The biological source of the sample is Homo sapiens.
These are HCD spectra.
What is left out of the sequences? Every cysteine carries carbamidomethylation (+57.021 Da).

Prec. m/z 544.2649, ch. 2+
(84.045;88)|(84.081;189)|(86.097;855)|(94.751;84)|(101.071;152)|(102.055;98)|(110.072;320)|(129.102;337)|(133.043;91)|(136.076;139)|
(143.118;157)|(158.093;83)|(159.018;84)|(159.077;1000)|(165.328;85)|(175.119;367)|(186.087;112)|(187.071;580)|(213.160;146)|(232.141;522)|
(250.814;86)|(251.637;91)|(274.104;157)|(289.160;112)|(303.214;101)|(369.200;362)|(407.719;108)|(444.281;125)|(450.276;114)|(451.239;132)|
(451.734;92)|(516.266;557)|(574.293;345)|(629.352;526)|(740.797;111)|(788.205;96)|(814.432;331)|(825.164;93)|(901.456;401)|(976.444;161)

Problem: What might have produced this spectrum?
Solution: DASGQLFHGR [0.99]

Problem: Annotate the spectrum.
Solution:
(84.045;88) imm Q-NH3|(84.081;189) unassigned|(86.097;855) imm L/I|(94.751;84) unassigned|(101.071;152) imm Q|(102.055;98) unassigned|(110.072;320) imm H|(129.102;337) unassigned|(133.043;91) unassigned|(136.076;139) unassigned|
(143.118;157) unassigned|(158.093;83) y1-NH3|(159.018;84) unassigned|(159.077;1000) a2|(165.328;85) unassigned|(175.119;367) y1|(186.087;112) internal GQ|(187.071;580) b2|(213.160;146) unassigned|(232.141;522) y2|
(250.814;86) unassigned|(251.637;91) unassigned|(274.104;157) b3|(289.160;112) unassigned|(303.214;101) unassigned|(369.200;362) y3|(407.719;108) y7²⁺|(444.281;125) unassigned|(450.276;114) unassigned|(451.239;132) y8²⁺|
(451.734;92) unassigned|(516.266;557) y4|(574.293;345) unassigned|(629.352;526) y5|(740.797;111) unassigned|(788.205;96) unassigned|(814.432;331) y7|(825.164;93) unassigned|(901.456;401) y8|(976.444;161) unassigned

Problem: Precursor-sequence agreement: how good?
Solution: m/z calculated: 544.2676. Resulting error: -5.0 ppm.